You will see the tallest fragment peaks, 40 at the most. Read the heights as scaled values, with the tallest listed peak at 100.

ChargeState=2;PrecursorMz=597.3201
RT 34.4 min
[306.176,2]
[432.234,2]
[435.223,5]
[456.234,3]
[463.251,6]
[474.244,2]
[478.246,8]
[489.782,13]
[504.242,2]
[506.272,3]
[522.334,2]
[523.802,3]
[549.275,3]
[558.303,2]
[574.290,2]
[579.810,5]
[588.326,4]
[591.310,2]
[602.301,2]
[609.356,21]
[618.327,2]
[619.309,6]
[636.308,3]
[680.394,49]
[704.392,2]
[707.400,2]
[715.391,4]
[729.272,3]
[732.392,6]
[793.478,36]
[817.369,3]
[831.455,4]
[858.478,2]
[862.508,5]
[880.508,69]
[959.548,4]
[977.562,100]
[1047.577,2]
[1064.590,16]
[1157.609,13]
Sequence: [+42.0106]-SSPSLASYIVK (0.99)
Modifications: acetylation on the N-terminus; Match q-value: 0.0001; Precursor neutral mass: 1192.626 Da; Order not shown by the fragments: S7-K11
Annotation:
* 609.36 = y5
* 680.39 = y6
* 793.48 = y7
* 880.51 = y8
* 977.56 = y9
* 1064.59 = y10
* 959.55 = y9-H2O
* 817.37 = b8-H2O
* 435.22 = internal-LASY
* 463.25 = internal-SYIV
* 619.31 = internal-PSLASY

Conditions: Taxonomy: Periconia digitata. Recorded for this sample: strain: Y3 (CNCM I-4278); material: mycelium. Proteins were proteolysed with trypsin. The peptides were measured on timsTOF Pro.